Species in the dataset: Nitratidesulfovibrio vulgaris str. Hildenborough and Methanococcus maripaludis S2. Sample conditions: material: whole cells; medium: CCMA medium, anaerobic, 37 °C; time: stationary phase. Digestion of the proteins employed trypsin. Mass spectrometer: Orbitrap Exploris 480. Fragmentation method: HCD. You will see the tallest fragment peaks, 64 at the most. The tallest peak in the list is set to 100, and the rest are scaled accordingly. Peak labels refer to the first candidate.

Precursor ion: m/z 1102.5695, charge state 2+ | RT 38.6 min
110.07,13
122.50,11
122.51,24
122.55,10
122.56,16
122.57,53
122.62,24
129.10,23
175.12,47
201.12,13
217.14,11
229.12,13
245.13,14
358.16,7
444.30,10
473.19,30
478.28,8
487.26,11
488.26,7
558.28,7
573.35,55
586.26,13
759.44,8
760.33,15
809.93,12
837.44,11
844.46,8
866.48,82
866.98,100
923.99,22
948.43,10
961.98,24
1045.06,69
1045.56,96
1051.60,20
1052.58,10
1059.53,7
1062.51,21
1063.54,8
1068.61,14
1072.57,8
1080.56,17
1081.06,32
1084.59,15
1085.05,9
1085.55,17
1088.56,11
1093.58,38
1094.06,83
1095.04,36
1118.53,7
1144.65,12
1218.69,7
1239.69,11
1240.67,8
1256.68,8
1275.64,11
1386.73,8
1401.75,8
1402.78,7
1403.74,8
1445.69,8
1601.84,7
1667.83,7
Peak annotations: y1 175.12 | a2 201.12 | b2 229.12 | b3 358.16 | y3 444.30 | b4 473.19 | a5 558.28 | y4 573.35 | b5 586.26 | y14^2 809.93 | y15^2 866.48 | y15^2 iso1 866.98 | y16^2 923.99 | b8 948.43 | y18^2 1045.06 | y18^2 iso1 1045.56 | y9-17 1051.60 | y9 1068.61 | p-18^2 1093.58 | p-17^2 1094.06 | y11-17 1239.69 | y11 1256.68 | y12-17 1386.73 | y14-17 1601.84
Rank 1: DLEDISQFSTPAVLDEIRR (prob. 0.99)
Error: +5.6 ppm
Bonds covered: 10 of 18
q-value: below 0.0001
Taxon: Nitratidesulfovibrio vulgaris
Neutral mass: 2203.124 Da
Order taken from the database: S6-F8, S9-T10, P11-D15, I17-R18